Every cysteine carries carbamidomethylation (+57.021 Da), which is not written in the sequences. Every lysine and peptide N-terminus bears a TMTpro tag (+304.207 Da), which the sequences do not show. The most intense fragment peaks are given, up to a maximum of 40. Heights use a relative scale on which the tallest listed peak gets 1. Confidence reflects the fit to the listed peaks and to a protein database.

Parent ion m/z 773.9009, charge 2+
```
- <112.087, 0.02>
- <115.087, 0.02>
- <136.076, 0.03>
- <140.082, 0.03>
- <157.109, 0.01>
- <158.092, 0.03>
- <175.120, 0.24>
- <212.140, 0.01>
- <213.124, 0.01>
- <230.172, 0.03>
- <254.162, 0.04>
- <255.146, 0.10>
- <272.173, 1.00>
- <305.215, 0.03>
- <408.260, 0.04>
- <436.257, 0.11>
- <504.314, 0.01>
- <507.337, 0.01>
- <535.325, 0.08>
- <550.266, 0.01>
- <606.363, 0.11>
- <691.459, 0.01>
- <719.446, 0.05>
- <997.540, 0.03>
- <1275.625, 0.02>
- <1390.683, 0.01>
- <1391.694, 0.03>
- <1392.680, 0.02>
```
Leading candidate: MVALYDYDPR [high]
Modified residues: only the fixed ones; Theoretical neutral mass: 1545.7822 Da; Source protein: RIMS-binding protein 2 (Rimbp2, Q80U40); Position in protein: 977-986; Organism: Mus musculus; Measured neutral mass: 1545.787 Da; Residues the ladder does not order: Y5-D6, Y7-D8
Ions assigned:
```
- <112.087, 0.02> <R-NH3 immonium>
- <115.087, 0.02> <?>
- <136.076, 0.03> <Y immonium>
- <140.082, 0.03> <?>
- <157.109, 0.01> <y1-H2O>
- <158.092, 0.03> <y1-NH3>
- <175.120, 0.24> <y1>
- <212.140, 0.01> <?>
- <213.124, 0.01> <?>
- <230.172, 0.03> <?>
- <254.162, 0.04> <y2-H2O>
- <255.146, 0.10> <y2-NH3>
- <272.173, 1.00> <y2>
- <305.215, 0.03> <tag ion>
- <408.260, 0.04> <a1>
- <436.257, 0.11> <b1>
- <504.314, 0.01> <?>
- <507.337, 0.01> <?>
- <535.325, 0.08> <b2>
- <550.266, 0.01> <y4>
- <606.363, 0.11> <b3>
- <691.459, 0.01> <?>
- <719.446, 0.05> <b4>
- <997.540, 0.03> <b6>
- <1275.625, 0.02> <b8>
- <1390.683, 0.01> <?>
- <1391.694, 0.03> <?>
- <1392.680, 0.02> <?>
```

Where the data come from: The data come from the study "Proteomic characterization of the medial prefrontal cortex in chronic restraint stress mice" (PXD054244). Source organism: Mus musculus. The sample: material: medial prefrontal cortex. Digestion enzyme: trypsin. MS/MS acquired on Orbitrap Fusion Lumos.